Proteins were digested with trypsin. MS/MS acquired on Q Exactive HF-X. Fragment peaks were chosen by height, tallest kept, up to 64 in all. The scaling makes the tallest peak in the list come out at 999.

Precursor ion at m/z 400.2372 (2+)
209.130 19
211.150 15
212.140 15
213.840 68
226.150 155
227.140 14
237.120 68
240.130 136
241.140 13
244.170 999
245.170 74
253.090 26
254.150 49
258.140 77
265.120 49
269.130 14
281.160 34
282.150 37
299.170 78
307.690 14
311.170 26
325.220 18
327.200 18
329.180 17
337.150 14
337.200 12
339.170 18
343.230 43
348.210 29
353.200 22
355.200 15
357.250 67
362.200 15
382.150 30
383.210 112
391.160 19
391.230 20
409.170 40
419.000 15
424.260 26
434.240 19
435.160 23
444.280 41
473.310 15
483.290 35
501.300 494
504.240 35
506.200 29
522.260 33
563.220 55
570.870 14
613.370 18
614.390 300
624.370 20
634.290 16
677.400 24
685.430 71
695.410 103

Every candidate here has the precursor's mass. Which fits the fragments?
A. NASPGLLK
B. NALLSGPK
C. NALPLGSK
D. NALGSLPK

D fits best.

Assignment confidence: high
Fragment assignments:
- 244.17: y_2
- 501.30: y_5
- 614.39: y_6
- 299.17: b_3
- 685.43: y_7
- 357.25: y_3
- 444.28: y_4
- 282.15: b_3-NH3
- 483.29: y_5-H2O
- 281.16: b_3-H2O
- 391.23: parent-H2O(2+)
- 339.17: b_4-NH3
- 329.18: ALGS internal
- 355.20: GSLP internal
- 227.14: y_2-NH3